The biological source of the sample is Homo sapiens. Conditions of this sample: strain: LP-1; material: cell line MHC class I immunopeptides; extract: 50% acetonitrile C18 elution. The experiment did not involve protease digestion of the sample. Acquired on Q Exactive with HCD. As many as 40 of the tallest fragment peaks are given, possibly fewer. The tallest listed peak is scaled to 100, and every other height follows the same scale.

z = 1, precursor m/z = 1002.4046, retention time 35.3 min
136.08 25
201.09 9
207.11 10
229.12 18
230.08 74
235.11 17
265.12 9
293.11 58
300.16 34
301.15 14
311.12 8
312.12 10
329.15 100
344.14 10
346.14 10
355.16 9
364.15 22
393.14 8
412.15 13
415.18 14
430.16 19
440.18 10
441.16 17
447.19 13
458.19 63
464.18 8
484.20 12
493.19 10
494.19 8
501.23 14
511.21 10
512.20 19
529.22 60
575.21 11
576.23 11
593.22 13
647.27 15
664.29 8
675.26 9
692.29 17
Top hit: NDVEAYEY (prob. 0.99)
Explained intensity: 81%; Bonds covered: 5 of 7; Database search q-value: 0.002; Protein match: NEDD8 ultimate buster 1 (NUB1, Q9Y5A7); Observed mass: 1001.397 Da; Order not shown by the fragments: N1-D2, E7-Y8
Peak identities:
311.12: y2
230.08: b2
329.15: b3
458.19: b4
529.22: b5
692.29: b6
293.11: y2-H2O
440.18: b4-H2O
441.16: b4-NH3
511.21: b5-H2O
512.20: b5-NH3
675.26: b6-NH3
301.15: a3
501.23: a5
664.29: a6
201.09: internal-EA
207.11: internal-AY-CO
229.12: internal-VE
235.11: internal-AY
300.16: internal-VEA
344.14: internal-DVE
346.14: internal-EAY-H2O
364.15: internal-EAY
415.18: internal-DVEA
493.19: internal-EAYE
136.08: imm(Y)